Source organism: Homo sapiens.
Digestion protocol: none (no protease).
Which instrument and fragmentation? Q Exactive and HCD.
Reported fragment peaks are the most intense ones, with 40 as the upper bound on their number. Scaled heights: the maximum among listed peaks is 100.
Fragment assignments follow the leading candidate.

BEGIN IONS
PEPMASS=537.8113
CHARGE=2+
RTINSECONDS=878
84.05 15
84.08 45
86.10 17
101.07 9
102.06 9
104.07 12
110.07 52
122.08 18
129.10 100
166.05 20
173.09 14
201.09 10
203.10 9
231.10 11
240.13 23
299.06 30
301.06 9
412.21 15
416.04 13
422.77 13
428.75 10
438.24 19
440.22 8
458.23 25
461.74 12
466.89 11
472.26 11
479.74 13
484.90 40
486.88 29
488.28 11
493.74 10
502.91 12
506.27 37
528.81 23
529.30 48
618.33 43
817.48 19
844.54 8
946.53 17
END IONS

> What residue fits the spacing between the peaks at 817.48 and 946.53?
The separation is 129.05, consistent with glutamate (E) at residue mass 129.04.

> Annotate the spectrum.
mz,ion
529.30,parent-NH3²⁺
84.08,imm(K-NH3)
528.81,parent-H2O²⁺
240.13,b2-H2O
817.48,y7
946.53,y8
86.10,imm(L/I)
84.05,imm(E-H2O)
472.26,b8²⁺
428.75,b7²⁺
102.06,imm(E)

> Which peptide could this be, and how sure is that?
1) KEKEKVNSL | 0.99

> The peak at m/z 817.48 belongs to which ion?
The ion at m/z 817.48 is y7, corresponding to the last 7 residues (KEKVNSL), charge 1+.

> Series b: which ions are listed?
b7 and b8.

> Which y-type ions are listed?
y7 and y8.

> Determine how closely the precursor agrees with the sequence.
With a calculated m/z of 537.8113, the error comes to 0.0 ppm.